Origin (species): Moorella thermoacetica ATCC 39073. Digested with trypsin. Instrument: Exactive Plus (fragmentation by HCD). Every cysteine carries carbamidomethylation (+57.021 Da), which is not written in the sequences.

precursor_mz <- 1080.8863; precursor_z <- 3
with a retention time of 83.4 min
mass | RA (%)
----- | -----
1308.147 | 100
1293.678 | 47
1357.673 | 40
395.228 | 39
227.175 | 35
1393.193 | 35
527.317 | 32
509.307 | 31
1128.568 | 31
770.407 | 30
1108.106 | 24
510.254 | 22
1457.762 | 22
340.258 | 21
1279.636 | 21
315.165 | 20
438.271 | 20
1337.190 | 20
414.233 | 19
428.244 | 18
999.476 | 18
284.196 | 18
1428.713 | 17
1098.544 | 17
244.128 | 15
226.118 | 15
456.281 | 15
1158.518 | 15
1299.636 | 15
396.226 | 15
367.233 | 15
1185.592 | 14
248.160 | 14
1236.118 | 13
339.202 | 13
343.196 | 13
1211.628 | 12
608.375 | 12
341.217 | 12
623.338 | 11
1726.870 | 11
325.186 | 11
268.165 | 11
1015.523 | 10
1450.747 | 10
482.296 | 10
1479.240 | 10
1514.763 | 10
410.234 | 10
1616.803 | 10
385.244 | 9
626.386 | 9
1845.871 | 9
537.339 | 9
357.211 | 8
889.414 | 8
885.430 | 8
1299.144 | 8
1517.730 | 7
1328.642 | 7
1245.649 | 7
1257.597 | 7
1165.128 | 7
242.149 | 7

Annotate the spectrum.
y2 (248.160) | y3 (395.228) | y4 (510.254) | y5 (623.338) | y6 (770.407) | y7 (885.430) | y8 (999.476) | y9 (1098.544) | y12 (1457.762) | y15 (1726.870) | y19++ (1128.568) | y20++ (1185.592) | y22++ (1279.636) | y23++ (1308.147) | y24++ (1357.673) | y25++ (1393.193) | y26++ (1428.713) | y27++ (1479.240) | y28++ (1514.763) | b3 (284.196) | b4 (385.244) | b5 (456.281) | b6 (527.317) | b7 (626.386) | b13 (1211.628) | b20++ (1015.523) | b24++ (1236.118) | y11-NH3 (1293.678) | y23-H2O++ (1299.144) | y23-NH3++ (1299.636) | b4-H2O (367.233) | b5-H2O (438.271) | b6-H2O (509.307) | b7-H2O (608.375) | internal ATA-H2O (226.118) | internal AAV (242.149) | internal ATA (244.128) | internal ATAA (315.165) | internal TAAV (343.196) | internal LATA (357.211)

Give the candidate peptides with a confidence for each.
VLATAAVGSTNPEFRPGDFVIVNDFLDFTK - 0.99

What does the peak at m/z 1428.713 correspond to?
Peak at m/z 1428.713, assigned y26++: the last 26 residues (AAVGSTNPEFRPGDFVIVNDFLDFTK), charge 2+.

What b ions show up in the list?
b3, b4, b5, b6, b7, b13, b20 and b24.

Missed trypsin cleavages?
Missed sites: 0.